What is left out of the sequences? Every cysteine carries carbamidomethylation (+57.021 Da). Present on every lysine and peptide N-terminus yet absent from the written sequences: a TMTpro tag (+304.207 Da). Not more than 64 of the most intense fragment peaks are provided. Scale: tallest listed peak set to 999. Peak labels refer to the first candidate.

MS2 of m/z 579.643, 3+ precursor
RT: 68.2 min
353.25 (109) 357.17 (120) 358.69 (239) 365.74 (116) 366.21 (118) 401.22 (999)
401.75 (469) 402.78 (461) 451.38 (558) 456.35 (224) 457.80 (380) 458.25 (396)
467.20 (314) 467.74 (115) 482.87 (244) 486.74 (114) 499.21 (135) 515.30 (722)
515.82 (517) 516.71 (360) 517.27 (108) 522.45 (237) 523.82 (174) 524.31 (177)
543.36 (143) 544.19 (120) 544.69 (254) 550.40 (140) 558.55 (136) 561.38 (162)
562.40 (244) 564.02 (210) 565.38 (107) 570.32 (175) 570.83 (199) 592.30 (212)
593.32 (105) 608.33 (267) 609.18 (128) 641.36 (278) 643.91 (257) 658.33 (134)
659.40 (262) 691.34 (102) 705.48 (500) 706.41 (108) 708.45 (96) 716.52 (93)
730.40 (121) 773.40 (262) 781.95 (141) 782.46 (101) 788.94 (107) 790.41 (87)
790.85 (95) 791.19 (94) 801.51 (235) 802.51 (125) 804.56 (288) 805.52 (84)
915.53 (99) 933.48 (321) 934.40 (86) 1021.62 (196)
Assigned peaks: 456.35 -> y4, 543.36 -> y5, 658.33 -> y6, 773.40 -> y7, 933.48 -> y8, 467.20 -> y8 2+, 705.48 -> b4, 804.56 -> b5, 482.87 -> b6 2+, 781.95 -> b12 2+, 641.36 -> b9 2+ or y6-NH3, 706.41 -> b4 isotope, 805.52 -> b5 isotope, 934.40 -> y8 isotope
Candidates, best first:
1) TSVLVCDDSPLAR - confident
Elemental formula: C67[13C]7H126N18[15N]2O25S
Calculated monoisotopic mass: 1735.9099 Da
Intensity explained: 22%
Bonds covered: 7 of 12
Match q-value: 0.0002
From protein: DNA-binding response regulator, LuxR family (KY5_4856, A0A291QEG1)

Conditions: Sampled organism(s): Streptomyces formicae. Digest: trypsin. Fragmentation: CID; instrument: Orbitrap Eclipse. The fragment scans are low resolution (about ±0.5 m/z).